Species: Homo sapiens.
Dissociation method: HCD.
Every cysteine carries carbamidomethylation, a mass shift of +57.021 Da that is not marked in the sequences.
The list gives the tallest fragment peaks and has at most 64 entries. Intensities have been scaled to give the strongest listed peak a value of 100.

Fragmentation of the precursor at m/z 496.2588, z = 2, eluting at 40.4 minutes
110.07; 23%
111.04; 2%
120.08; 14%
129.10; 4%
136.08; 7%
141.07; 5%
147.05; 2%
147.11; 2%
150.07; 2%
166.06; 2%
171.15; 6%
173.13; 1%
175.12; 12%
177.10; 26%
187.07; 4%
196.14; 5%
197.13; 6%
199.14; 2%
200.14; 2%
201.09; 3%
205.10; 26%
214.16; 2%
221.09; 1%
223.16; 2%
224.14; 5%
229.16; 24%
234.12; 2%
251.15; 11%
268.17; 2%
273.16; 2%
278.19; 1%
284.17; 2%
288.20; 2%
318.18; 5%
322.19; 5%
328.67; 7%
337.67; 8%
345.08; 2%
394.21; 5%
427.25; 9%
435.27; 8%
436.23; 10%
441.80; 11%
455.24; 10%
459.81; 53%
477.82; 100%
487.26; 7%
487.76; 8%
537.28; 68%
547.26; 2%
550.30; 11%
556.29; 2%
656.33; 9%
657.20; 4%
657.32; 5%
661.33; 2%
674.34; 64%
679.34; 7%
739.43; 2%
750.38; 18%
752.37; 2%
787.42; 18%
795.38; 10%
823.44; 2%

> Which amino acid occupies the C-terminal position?
The residue is arginine (R).

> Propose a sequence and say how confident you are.
GFLHTNFR, 99%

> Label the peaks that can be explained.
| m/z | ion |
|---|---|
| 537.28 | y(4)+ |
| 674.34 | y(5)+ |
| 177.10 | a(2)+ |
| 205.10 | b(2)+ |
| 110.07 | imm H |
| 787.42 | y(6)+ |
| 120.08 | imm F |
| 175.12 | y(1)+ |
| 251.15 | int LH |
| 436.23 | y(3)+ |
| 455.24 | b(4)+ |
| 656.33 | y(5)-H2O+ |
| 427.25 | a(4)+ |
| 337.67 | y(5)++ |
| 487.76 | prec-H2O++ isotope |
| 487.26 | prec-H2O++ |
| 328.67 | y(5)-H2O++ |
| 394.21 | y(6)++ |
| 322.19 | y(2)+ |
| 318.18 | b(3)+ |
| 556.29 | b(5)+ |
| 223.16 | int LH-CO |

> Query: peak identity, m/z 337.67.
m/z 337.67, ion y(5)++, the last 5 residues (HTNFR), charge 2+.

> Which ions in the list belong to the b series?
b2, b3, b4 and b5.

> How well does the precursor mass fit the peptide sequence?
Theory gives m/z 496.2591; the error is then -0.5 ppm.

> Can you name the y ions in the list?
y1, y2, y3, y4, y5 and y6.